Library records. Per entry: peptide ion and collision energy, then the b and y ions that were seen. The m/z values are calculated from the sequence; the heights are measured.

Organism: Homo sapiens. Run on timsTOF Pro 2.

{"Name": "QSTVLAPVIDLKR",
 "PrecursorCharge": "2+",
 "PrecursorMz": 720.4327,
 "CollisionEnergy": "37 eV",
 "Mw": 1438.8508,
 "data": [[317.146,0.543,"b3"],[416.214,0.657,"b4"],[416.298,0.143,"y3"],[531.325,0.800,"y4"],[840.530,1.000,"y7"],[911.567,0.757,"y8"],[1024.651,0.700,"y9"],[1123.720,0.357,"y10"],[1224.767,0.186,"y11"]]}

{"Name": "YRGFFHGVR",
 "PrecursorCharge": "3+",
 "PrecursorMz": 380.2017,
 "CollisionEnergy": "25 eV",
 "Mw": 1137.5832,
 "data": [[274.187,0.603,"y2"],[308.172,0.456,"y5^2+"],[331.209,1.000,"y3"],[377.193,0.177,"b3"],[468.268,0.177,"y4"],[524.262,0.603,"b4"],[671.330,0.529,"b5"]]}

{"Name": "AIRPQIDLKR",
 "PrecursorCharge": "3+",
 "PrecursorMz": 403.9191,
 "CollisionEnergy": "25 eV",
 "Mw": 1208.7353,
 "data": [[303.214,0.194,"y2"],[341.230,0.457,"b3"],[416.298,0.457,"y3"],[438.282,0.419,"b4"],[513.314,0.520,"y8^2+"],[531.325,1.000,"y4"],[566.341,0.589,"b5"],[569.856,0.388,"y9^2+"],[644.409,0.744,"y5"],[772.468,0.302,"y6"],[794.452,0.310,"b7"],[869.520,0.411,"y7"],[907.536,0.085,"b8"]]}